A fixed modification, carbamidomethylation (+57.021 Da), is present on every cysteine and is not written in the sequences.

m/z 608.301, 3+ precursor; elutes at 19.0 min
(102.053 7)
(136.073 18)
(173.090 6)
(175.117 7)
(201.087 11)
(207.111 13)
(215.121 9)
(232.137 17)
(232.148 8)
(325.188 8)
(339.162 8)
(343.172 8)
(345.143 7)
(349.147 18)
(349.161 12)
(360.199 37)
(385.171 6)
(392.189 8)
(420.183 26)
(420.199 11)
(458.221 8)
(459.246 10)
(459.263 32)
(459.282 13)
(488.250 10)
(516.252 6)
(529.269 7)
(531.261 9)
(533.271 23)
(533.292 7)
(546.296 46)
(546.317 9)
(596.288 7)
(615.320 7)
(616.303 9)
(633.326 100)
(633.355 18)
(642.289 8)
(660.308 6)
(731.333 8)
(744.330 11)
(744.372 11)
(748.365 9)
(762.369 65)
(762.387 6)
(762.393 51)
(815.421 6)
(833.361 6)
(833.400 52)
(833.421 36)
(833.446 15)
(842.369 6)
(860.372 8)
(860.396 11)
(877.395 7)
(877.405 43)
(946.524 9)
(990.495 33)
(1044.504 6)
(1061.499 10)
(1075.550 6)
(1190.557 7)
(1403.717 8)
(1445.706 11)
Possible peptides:
  YANAIGSAELAESSVQGR, 0.99
PTMs: none | Elemental formula: C76H123N23O29 | Residues the ladder does not order: Y1-N3, G6-A8
Peak annotations: 175.117 (y1); 232.137 (y2); 360.199 (y3); 459.263 (y4); 546.296 (y5); 633.326 (y6); 762.369 (y7); 833.421 (y8); 1075.550 (y10); 1403.717 (y14); 349.147 (b3); 420.183 (b4); 533.271 (b5); 748.365 (b8); 877.405 (b9); 990.495 (b10); 1061.499 (b11); 1190.557 (b12); 343.172 (y3-NH3); 529.269 (y5-NH3); 615.320 (y6-H2O); 616.303 (y6-NH3); 744.372 (y7-H2O); 516.252 (b5-NH3); 660.308 (b7-NH3); 731.333 (b8-NH3); 860.372 (b9-NH3); 1044.504 (b11-NH3); 1445.706 (b15-H2O); 207.111 (a2); 392.189 (a4); 173.090 (internal AE-CO); 201.087 (internal AE); 136.073 (imm. Y)

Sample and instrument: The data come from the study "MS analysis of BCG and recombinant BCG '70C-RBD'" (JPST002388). The sample: organism: Mycobacterium bovis BCG; medium: Sauton medium; extract: SDS-PAGE gel band, in-gel trypsin digest. Protein digestion was performed with trypsin. Spectra from TripleTOF 5600.